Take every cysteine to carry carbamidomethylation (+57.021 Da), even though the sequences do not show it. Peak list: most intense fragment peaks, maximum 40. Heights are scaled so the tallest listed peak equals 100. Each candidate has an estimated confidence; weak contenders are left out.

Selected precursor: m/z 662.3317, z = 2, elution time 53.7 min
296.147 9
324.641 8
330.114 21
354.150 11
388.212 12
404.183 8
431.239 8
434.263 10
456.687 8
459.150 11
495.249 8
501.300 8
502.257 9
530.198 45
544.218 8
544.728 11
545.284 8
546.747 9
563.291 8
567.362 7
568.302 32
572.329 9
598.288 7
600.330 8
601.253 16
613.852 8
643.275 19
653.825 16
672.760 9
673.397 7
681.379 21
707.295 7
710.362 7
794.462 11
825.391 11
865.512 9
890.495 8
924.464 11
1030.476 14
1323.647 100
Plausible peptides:
#1 (pyro)-QSMEALIHHFK 0.99
Modifications: cyclisation to pyroglutamate on the N-terminus | Formula: C60H90N16O16S | Calculated mass: 1322.6441 Da | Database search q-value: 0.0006 | From protein: NADH dehydrogenase subunit 7 (CHLRE_09g405850v5, Q6V9A8) | Residues: 377-387 | Taxon: Chlamydomonas reinhardtii | Neutral mass: 1322.649 Da | Residues the ladder does not order: Q1-S2, F10-K11
Fragment ions:
296.147 9 unassigned
324.641 8 unassigned
330.114 21 b3
354.150 11 unassigned
388.212 12 unassigned
404.183 8 unassigned
431.239 8 y3
434.263 10 unassigned
456.687 8 unassigned
459.150 11 b4
495.249 8 unassigned
501.300 8 unassigned
502.257 9 unassigned
530.198 45 b5
544.218 8 unassigned
544.728 11 unassigned
545.284 8 unassigned
546.747 9 unassigned
563.291 8 y9 2+
567.362 7 unassigned
568.302 32 y4
572.329 9 unassigned
598.288 7 unassigned
600.330 8 unassigned
601.253 16 unassigned
613.852 8 unassigned
643.275 19 b6
653.825 16 precursor-NH3 2+
672.760 9 unassigned
673.397 7 unassigned
681.379 21 y5
707.295 7 unassigned
710.362 7 unassigned
794.462 11 y6
825.391 11 unassigned
865.512 9 y7
890.495 8 unassigned
924.464 11 unassigned
1030.476 14 b9
1323.647 100 precursor

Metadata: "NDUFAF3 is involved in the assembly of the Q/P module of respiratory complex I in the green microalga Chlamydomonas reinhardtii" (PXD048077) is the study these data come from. Organism: Chlamydomonas reinhardtii. Experimental condition: material: purified mitochondria; extract: immunoprecipitation eluate. The proteins had been digested by trypsin. The measurements were made on Q Exactive.